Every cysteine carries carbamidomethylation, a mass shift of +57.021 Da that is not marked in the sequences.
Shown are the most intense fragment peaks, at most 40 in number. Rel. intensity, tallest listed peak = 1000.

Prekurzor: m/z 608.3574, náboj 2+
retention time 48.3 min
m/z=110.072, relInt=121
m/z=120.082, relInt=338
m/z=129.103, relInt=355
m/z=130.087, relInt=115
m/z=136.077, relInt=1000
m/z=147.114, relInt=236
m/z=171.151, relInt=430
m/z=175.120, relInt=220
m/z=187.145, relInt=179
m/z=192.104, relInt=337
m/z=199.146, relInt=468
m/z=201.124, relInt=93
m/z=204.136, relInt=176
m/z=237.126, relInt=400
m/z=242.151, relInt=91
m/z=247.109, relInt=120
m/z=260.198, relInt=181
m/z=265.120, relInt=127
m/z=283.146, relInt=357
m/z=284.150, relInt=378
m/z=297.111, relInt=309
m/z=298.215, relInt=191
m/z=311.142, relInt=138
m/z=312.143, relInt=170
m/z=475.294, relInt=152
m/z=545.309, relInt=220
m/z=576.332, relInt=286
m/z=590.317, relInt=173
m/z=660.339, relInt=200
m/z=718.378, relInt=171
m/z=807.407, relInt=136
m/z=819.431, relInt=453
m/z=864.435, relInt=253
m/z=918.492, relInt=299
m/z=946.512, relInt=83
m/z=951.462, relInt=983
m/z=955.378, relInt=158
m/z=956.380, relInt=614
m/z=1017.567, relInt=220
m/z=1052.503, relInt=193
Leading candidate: VVVVTGAN[Deamidated]TGIGK
Assignment confidence: almost certain
Alternative assignments: none
Modifications: deamidation on N8
Formula: C53H94N14O18
Calculated monoisotopic mass: 1214.6871 Da
Mass error: +10.8 ppm
Cleavages seen: 8 of 12
Peak assignments: y1 147.11; y2 204.14; y5 475.29; y6 590.32; y8 718.38; y9 819.43; y10 918.49; y11 1017.57; b2 199.15; b3 298.22; y1-H2O 129.10; y1-NH3 130.09; a2 171.15

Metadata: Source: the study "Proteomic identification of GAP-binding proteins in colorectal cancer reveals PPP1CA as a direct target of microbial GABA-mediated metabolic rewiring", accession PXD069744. Taxon: Homo sapiens. Sample conditions: strain: RKO; material: cell lysate; health: colorectal cancer; treatment: vehicle (DMSO). The enzyme used for digestion was trypsin. The instrument was Orbitrap Fusion Lumos, and the fragmentation method was HCD.